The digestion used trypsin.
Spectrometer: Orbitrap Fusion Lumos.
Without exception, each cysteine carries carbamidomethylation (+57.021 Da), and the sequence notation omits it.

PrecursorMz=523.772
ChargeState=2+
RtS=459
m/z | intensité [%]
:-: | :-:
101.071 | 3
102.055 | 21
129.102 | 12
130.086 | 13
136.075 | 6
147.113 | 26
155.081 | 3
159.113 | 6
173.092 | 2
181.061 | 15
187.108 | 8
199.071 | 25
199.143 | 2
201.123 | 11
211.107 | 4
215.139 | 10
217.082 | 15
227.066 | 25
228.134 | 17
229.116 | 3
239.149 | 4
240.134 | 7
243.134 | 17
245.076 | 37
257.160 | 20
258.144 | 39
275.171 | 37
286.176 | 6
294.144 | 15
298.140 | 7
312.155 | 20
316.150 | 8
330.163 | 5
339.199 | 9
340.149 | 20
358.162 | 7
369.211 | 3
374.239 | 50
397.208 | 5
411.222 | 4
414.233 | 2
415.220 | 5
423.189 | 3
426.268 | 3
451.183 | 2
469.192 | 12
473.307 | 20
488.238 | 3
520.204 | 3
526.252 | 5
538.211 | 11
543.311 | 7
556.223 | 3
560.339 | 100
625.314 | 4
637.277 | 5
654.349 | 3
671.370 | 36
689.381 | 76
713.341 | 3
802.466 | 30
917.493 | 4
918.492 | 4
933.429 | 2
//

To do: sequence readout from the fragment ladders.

The uncharged mass of the precursor at m/z 523.772 (2+) is 1045.529 Da.

y ladder, starting at 19.018 for water plus a proton, read from the C-terminus:
y1 147.113: +128.095 = K
y2 275.171: +128.058 = Q
y3 374.239: +99.068 = V
y4 473.307: +99.068 = V
y5 560.339: +87.032 = S
y6 689.381: +129.042 = E
y7 802.466: +113.085 = L/I
y8 917.493: +115.027 = D
Gap from the last y ion to MH+: 129.04 = E

b series, read from the N-terminus, starting from a proton (1.007):
b2 245.076: +244.069 = a mass that would fit D + E, or M(+15.99) + P
b3 358.162: +113.086 = L/I

The peptide EDLESVVQK is the match, with a theoretical mass of 1045.529 Da. These steps cannot tell L from I.

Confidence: almost certain, 99%
Fragment ions:
immonium Q: 101.071
a1: 102.055
y1-H2O: 129.102
y1-NH3: 130.086
y1: 147.113
internal SV-CO: 159.113
internal SV: 187.108
internal VV: 199.143
internal DL-CO: 201.123
internal LE-CO: 215.139
a2: 217.082
b2-H2O: 227.066
internal VQ: 228.134
internal DL: 229.116
internal LE: 243.134
b2: 245.076
y2-H2O: 257.160
y2-NH3: 258.144
y2: 275.171
internal SVV: 286.176
internal ESV-H2O: 298.140
internal ESV: 316.150
a3: 330.163
b3-H2O: 340.149
b3: 358.162
y3: 374.239
internal SVVQ: 414.233
internal ESVV: 415.220
b4-H2O: 469.192
y4: 473.307
y5-NH3: 543.311
b5-H2O: 556.223
y5: 560.339
y6-H2O: 671.370
y6: 689.381
y7: 802.466
y8: 917.493
y8 isotope: 918.492